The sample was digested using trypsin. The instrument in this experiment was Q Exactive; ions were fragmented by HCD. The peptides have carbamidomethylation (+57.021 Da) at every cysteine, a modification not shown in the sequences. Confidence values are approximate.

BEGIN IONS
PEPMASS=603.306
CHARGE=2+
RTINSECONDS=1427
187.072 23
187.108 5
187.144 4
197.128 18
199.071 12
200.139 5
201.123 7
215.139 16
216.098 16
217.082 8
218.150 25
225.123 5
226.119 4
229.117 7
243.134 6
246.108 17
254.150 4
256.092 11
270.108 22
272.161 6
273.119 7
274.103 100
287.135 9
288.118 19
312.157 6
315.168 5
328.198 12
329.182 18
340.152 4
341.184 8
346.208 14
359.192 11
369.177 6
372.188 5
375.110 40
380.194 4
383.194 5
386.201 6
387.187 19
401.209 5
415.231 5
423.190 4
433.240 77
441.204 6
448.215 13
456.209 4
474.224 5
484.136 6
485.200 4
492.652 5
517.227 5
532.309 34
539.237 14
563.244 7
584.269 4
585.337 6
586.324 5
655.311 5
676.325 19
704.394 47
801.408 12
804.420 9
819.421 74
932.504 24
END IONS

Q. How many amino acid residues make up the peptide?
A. 12 residues in total.

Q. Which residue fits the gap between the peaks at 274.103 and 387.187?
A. The gap comes to 113.084. The residue that fits is leucine or isoleucine (L/I), residue mass 113.084.

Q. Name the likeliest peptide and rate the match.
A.
- SGEIDTAVSQAK (99%)

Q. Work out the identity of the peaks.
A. 274.103 is b3, 433.240 is y4, 819.421 is y8, 704.394 is y7, 532.309 is y5, 218.150 is y2, 932.504 is y9, 187.072 is int GE, 270.108 is int DTA-18, 288.118 is int DTA, 387.187 is b4, 329.182 is y3-17, 246.108 is a3, 215.139 is int EI-28, 216.098 is int SQ, 346.208 is y3, 199.071 is int DT-18, 801.408 is y8-18, 328.198 is y3-18, 256.092 is b3-18, 359.192 is a4, 287.135 is int SQA, 217.082 is int DT, 201.123 is y2-17, 229.117 is int ID, 386.201 is int AVSQ, 585.337 is y6-18, 243.134 is int EI, 369.177 is b4-18, 272.161 is int TAV, 200.139 is y2-18, 401.209 is y8-18(2+), 586.324 is y6-17, 415.231 is y4-18, 315.168 is int VSQ, 225.123 is int EI-18, 187.108 is int VS, 254.150 is int TAV-18

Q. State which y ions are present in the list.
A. y2, y3, y4, y5, y7, y8 and y9.

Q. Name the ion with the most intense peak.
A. m/z 274.103: b3, the first 3 residues (SGE), charge 1+.

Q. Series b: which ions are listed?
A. b3 and b4.

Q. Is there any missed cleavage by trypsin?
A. There are none.